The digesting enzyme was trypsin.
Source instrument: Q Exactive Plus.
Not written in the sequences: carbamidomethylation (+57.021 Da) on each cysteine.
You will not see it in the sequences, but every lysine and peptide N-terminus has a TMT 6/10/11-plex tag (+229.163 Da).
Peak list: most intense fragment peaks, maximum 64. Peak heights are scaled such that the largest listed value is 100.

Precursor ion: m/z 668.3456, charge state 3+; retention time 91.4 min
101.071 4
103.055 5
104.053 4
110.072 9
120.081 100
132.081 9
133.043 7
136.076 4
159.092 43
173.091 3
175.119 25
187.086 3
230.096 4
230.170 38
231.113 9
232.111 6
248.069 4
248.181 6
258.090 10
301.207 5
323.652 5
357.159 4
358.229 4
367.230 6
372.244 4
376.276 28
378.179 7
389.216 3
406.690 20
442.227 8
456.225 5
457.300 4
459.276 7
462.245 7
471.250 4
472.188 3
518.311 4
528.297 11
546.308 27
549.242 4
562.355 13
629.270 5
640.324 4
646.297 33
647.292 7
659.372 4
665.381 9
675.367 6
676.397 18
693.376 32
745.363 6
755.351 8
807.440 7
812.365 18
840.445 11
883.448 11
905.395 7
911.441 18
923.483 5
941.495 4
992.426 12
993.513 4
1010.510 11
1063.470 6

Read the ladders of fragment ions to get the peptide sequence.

With a charge of 3+, the precursor at m/z 668.3456 amounts to 2002.015 Da as a neutral molecule.

The y ladder begins at 19.018 (water plus a proton) and is read from the C-terminus:
y1 376.276: +357.258 = K(+229.16)
y2 562.355: +186.079 = W
y3 676.397: +114.042 = N
y4 807.440: +131.043 = M
y5 993.513: +186.073 = W
MH+ exceeds the last y ion by 1009.51, corresponding to residues left unassigned

b series, read from the N-terminus, starting from a proton (1.007):
b1 367.230: +366.223 = H with the terminal +229.16
b? 640.324: +273.094 = a gap, perhaps S + W
b? 755.351: +115.027 = D
b? 812.365: +57.014 = G
b? 911.441: +99.076 = V
b? 1010.510: +99.069 = V

Reading, N- to C-terminus: H<gap 273.094>DGVVWMNWK (unresolved stretches are given as masses).

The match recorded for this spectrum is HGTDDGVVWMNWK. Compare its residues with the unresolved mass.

273.094: GTD, 273.096 by calculation
Its calculated mass is 2002.014 Da, and the precursor gives 2002.015.

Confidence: very strong, 99%
Peak assignments: 159.09 is Imm-W; 230.17 is tag ion; 376.28 is y1; 406.69 is b6²⁺; 911.44 is b7; 676.40 is y3; 812.37 is b6; 562.36 is y2; 1010.51 is b8; 883.45 is a7; 110.07 is Imm-H; 755.35 is b5; 807.44 is y4; 378.18 is b5²⁺; 367.23 is b1; 456.23 is b7²⁺; 640.32 is b4; 104.05 is Imm-M; 993.51 is y5; 659.37 is y3-NH3
Apparently also in the isolation window: AASSFFTASCVPCVDR/3 at m/z 668.66, with 175.12 is y1; 372.24 is b2; 389.22 is y3; 459.28 is b3; 546.31 is b4; 549.24 is y4; 646.30 is y5; 693.38 is b5; 745.36 is y6; 840.45 is b6; 905.40 is y7; 941.50 is b7; 992.43 is y8; 1063.47 is y9